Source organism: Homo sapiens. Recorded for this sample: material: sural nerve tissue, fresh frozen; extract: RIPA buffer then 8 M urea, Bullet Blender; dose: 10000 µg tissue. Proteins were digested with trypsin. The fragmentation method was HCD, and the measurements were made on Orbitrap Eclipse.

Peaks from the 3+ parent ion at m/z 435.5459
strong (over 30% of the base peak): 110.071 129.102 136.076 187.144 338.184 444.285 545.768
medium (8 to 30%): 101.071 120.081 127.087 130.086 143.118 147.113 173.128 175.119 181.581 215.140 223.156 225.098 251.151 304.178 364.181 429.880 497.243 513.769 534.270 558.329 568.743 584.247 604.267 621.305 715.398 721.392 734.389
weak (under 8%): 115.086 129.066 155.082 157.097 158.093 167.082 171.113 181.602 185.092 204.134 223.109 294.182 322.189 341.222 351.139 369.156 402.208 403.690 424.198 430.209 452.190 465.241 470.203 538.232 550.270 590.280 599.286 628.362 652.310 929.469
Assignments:
  147.113 y1 +K
  444.285 y4 +PSL
  558.329 y5 +N
  721.392 y6 +Y
  225.098 b2 +HS
  369.156 b4 +GS
  470.203 b5 +T
  584.247 b6 +N
  129.102 y1-H2O
  130.086 y1-NH3
  452.190 b5-H2O
  110.071 H immonium
  136.076 Y immonium
Call: HSGSTNYNPSLK
Confidence: firm, 99%
Elemental formula: C55H85N17O20
Monoisotopic mass: 1303.6157 Da
Precursor error: +0.1 ppm
Order not fixed by the main ion series: H1-S2, G3-S4, P9-L11